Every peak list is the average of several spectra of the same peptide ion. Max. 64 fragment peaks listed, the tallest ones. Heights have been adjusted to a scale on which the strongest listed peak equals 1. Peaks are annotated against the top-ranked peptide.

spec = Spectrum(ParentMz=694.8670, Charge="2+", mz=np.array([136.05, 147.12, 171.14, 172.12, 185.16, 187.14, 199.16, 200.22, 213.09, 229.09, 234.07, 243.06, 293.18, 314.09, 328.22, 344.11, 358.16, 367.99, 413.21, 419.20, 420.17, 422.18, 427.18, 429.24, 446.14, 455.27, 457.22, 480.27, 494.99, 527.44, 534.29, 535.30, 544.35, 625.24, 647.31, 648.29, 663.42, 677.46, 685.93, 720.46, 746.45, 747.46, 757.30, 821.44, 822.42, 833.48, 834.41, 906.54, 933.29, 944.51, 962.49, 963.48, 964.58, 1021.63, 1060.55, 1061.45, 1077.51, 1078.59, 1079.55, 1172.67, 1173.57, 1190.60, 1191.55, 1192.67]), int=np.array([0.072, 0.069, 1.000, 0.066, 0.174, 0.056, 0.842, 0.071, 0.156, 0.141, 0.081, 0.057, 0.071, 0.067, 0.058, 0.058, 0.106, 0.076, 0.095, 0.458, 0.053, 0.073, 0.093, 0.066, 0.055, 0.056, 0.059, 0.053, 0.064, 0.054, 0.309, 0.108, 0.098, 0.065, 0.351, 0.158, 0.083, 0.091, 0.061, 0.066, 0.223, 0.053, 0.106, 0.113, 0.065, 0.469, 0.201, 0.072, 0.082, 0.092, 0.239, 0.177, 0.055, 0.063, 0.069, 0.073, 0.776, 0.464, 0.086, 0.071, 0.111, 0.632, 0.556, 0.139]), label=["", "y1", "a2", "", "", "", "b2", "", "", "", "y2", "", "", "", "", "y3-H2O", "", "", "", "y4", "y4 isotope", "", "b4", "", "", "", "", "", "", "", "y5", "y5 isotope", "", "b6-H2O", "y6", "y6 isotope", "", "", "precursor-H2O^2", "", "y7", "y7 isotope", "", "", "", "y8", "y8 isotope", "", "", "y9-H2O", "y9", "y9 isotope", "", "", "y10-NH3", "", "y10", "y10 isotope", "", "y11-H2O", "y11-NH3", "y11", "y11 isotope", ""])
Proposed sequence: VVIDESVIDGQSK, secure
PTMs: none
Elemental formula: C59H101N15O23
Intensity explained: 73%
Protein match: ATP-dependent Clp protease ATP-binding subunit ClpX (clpX, P0A6H1)
Taxon: Escherichia coli
Order not fixed by the main ion series: G10-Q11

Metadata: Source species: Escherichia coli. For these spectra the fragmentation method was HCD. Fragment tolerance: 0.5 m/z.